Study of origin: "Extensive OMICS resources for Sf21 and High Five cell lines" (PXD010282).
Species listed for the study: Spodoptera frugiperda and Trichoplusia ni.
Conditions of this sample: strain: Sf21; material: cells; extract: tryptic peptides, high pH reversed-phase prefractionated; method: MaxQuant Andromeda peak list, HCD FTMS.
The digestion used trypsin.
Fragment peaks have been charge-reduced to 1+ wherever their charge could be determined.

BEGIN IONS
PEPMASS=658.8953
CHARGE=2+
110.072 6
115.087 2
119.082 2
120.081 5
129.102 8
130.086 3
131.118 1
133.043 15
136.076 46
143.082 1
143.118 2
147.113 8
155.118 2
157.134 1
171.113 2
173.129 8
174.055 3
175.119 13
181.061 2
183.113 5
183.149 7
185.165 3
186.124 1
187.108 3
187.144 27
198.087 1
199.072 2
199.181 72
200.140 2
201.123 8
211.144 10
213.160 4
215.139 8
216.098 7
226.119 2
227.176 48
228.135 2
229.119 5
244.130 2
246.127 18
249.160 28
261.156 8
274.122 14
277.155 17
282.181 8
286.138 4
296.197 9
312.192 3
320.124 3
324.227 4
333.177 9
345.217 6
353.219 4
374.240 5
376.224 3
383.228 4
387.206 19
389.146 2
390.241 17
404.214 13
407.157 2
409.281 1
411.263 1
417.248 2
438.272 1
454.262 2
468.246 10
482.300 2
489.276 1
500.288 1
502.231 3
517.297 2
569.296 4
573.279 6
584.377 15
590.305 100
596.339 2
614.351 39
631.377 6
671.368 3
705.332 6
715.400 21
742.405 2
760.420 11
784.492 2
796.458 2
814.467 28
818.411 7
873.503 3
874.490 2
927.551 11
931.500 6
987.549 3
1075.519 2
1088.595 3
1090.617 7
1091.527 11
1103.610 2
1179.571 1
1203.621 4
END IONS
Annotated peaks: 129.102 [y1-H2O], 130.086 [y1-NH3], 136.076 [imm(Y)], 147.113 [y1], 199.181 [a2], 227.176 [b2], 244.130 [y2-H2O], 282.181 [int. PLA], 312.192 [int. TPL], 333.177 [y3], 353.219 [int. PLAA], 376.224 [int. YIV], 383.228 [int. TPLA], 390.241 [b3], 404.214 [y4], 411.263 [int. IVTP], 468.246 [int. PLAAD], 517.297 [y5], 584.377 [b5-H2O], 596.339 [y6-H2O], 614.351 [y6], 715.400 [y7], 796.458 [y8-H2O], 814.467 [y8], 927.551 [y9], 1090.617 [y10]
Shortlist:
* LLYIVTPLAADK (0.99)
Modifications: none
Elemental formula: C63H105N13O17
Calculated mass: 1315.7751 Da
Mass error: +0.7 ppm
Intensity explained: 44%
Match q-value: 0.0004
Measured neutral mass: 1315.776 Da
Order not fixed by the main ion series: A10-D11